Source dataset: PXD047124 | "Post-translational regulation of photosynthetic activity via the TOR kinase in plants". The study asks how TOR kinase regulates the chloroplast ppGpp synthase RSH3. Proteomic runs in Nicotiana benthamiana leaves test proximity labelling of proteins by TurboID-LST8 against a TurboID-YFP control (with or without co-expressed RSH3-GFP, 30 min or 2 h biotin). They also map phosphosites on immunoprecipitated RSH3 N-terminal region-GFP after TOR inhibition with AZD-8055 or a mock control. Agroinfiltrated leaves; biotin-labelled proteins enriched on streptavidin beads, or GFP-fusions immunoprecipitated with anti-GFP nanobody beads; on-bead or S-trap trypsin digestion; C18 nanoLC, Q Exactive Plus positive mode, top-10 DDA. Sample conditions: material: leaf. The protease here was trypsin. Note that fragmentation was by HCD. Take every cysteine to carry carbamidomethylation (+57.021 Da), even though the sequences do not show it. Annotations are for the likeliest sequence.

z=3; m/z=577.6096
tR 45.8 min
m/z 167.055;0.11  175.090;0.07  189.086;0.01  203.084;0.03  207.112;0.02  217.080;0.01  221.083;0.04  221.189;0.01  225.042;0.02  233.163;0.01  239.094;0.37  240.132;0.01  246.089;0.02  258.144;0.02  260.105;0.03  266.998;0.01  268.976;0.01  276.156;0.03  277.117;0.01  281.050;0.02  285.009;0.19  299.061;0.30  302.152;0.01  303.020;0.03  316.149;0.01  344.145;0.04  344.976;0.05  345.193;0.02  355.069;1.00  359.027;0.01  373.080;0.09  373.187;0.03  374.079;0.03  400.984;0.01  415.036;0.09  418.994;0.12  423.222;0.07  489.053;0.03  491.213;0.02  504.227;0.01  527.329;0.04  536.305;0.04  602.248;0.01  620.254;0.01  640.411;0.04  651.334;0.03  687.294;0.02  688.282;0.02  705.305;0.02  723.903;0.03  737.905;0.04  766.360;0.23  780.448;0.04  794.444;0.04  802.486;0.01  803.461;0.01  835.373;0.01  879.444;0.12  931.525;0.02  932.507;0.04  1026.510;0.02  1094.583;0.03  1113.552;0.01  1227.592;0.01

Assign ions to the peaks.
276.156  y2 +EK
423.222  y3 +F
536.305  y4 +I
651.334  y5 +D
766.360  y6 +N[+0.9840]
879.444  y7 +I
1026.510  y8 +F
1113.552  y9 +S
1227.592  y10 +N
203.084  b2 +AM
260.105  b3 +G
373.187  b4 +I
504.227  b5 +M
705.305  b7 +NS
258.144  y2-18
687.294  b7-18
688.282  b7-17
175.090  a2
345.193  a4
302.152  internal MGI
344.145  internal IN[+0.9840]D
491.213  internal FIN[+0.9840]D

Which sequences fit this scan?
AMGIMNSFIN[+0.9840]DIFEK 99%

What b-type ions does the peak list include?
b2, b3, b4, b5 and b7.